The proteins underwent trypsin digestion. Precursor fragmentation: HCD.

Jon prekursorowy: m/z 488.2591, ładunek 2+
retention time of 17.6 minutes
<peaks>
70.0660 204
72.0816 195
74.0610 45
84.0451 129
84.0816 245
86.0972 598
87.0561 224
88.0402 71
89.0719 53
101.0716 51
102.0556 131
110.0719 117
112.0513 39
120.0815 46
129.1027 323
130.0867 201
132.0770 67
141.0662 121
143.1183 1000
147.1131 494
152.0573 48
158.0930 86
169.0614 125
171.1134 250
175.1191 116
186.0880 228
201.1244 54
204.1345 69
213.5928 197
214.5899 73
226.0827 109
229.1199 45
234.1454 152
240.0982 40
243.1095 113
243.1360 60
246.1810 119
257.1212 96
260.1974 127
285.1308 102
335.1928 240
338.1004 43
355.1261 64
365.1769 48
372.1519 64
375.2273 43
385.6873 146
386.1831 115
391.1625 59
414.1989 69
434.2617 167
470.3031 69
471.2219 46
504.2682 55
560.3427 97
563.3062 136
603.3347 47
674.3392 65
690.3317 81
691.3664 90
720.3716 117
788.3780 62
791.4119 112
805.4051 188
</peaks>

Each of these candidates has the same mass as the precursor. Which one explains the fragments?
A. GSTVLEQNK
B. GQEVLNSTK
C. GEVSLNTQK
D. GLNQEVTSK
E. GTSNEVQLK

Best fit: D

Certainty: 99%
Assignments: 143.1183: a2; 86.0972: imm(L/I); 147.1131: y1; 129.1027: y1-H2O; 171.1134: b2; 84.0816: imm(K-NH3); 335.1928: y3; 87.0561: imm(N); 130.0867: y1-NH3; 72.0816: imm(V); 805.4051: y7; 434.2617: y4; 234.1454: y2; 563.3062: y5; 102.0556: imm(E); 84.0451: imm(E-H2O); 243.1095: int. NQ; 691.3664: y6; 674.3392: y6-NH3; 372.1519: int. NQE; 788.3780: y7-NH3; 201.1244: int. VT; 101.0716: imm(Q); 471.2219: int. NQEV; 229.1199: int. EV; 74.0610: imm(T)